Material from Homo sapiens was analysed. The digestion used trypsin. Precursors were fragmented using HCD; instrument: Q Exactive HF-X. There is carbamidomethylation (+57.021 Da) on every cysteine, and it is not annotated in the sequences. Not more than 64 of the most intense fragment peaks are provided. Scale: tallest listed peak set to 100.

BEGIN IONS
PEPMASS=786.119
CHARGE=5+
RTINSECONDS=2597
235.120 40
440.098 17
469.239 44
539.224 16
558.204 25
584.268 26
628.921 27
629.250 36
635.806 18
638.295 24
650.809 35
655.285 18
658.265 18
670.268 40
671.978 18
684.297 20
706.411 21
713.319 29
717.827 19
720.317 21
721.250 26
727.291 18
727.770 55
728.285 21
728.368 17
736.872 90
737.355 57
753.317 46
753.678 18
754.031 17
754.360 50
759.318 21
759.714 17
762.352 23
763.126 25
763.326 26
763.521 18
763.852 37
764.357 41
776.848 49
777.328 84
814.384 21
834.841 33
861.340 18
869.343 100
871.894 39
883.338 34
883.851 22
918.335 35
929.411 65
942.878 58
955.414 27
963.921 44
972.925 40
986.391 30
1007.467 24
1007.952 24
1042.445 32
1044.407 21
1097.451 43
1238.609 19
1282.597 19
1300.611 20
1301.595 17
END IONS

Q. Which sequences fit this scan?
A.
- GSQEHVDSQEK[Label:2H(4)]APETDDSFS[Phospho]DVDCHSNQEDTGCK[Label:2H(4)], high, 95%

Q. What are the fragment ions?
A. 235.120 y4 2+, 469.239 y4, 539.224 b5, 558.204 internal PETDD, 584.268 y5, 638.295 b6, 650.809 b12 2+, 670.268 y11 2+, 713.319 y6, 753.317 b7, 763.852 b14 2+, 764.357 b14 2+ M+1, 777.328 y13 2+, 814.384 b15 2+, 834.841 y14 2+, 869.343 y15-H3PO4 2+, 871.894 b16 2+, 918.335 y15 2+, 929.411 b17 2+, 942.878 y16-H3PO4 2+, 955.414 y8, 963.921 b18-H2O 2+, 972.925 b18 2+, 986.391 y17-H3PO4 2+, 1042.445 y9, 1097.451 b10, 1282.597 b12-H2O, 1300.611 b12

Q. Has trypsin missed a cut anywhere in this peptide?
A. Zero missed sites.

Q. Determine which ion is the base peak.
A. m/z 869.343: y15-H3PO4 2+, the last 15 residues (SDVDCHSNQEDTGCK), charge 2+ after loss of phosphoric acid.

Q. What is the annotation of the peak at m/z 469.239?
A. m/z 469.239 is identified as y4, representing the last 4 residues (TGCK), charge 1+.